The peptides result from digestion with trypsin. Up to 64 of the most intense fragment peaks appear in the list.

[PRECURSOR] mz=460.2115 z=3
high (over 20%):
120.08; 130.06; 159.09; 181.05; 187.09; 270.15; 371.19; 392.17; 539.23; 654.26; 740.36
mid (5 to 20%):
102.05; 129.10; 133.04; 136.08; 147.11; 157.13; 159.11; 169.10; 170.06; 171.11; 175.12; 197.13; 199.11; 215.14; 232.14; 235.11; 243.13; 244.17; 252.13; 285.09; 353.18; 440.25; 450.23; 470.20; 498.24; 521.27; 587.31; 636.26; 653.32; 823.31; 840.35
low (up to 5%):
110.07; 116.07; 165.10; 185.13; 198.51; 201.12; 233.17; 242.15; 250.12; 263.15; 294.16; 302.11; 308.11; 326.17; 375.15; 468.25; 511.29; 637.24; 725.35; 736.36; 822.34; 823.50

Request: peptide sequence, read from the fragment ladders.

Precursor m/z 460.2115, charge 3+, neutral mass 1377.613 Da.

From the C-terminus, the y series, with water plus one proton (19.018) as its origin:
y1 175.12: +156.10 = R
y2 232.14: +57.02 = G
y3 392.17: +160.03 = C(+57.02)
y4 539.23: +147.06 = F
y5 654.26: +115.03 = D
y6 840.35: +186.09 = W
Going from the last y ion to the whole peptide (MH+): 538.27 = an unresolved gap

b series read N-terminus first; origin at a proton (1.007):
b2 199.11: +198.10 = a gap (could be P + T, in either order)
b3 270.15: +71.04 = A
b4 371.19: +101.04 = T
b5 468.25: +97.06 = P
b7 725.35: +257.10 = a gap (could be A + W, or C(+57.02) + P, or E + Q, in either order)

The complement of y 840.35 lies 71.03 from b 468.25: A

These steps get as far as [198.10 Da]ATPAWDFC[Carbamidomethyl]GR, leaving the gaps open.

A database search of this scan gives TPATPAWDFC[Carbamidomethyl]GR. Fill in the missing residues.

TP weighs 198.100, for the gap of 198.10.
The peptide's calculated mass is 1377.614 Da.

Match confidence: secure
What each peak is: 175.12 y1; 232.14 y2; 392.17 y3; 539.23 y4; 654.26 y5; 840.35 y6; 199.11 b2; 270.15 b3; 371.19 b4; 468.25 b5; 725.35 b7; 375.15 y3-17; 636.26 y5-18; 637.24 y5-17; 822.34 y6-18; 823.31 y6-17; 252.13 b3-18; 353.18 b4-18; 450.23 b5-18; 521.27 b6-18; 171.11 a2; 242.15 a3; 440.25 a5; 169.10 int PA; 302.11 int WD; 308.11 int FC[Carbamidomethyl]; 470.20 int PAWD; 120.08 F immonium; 133.04 C(cam) immonium; 159.09 W immonium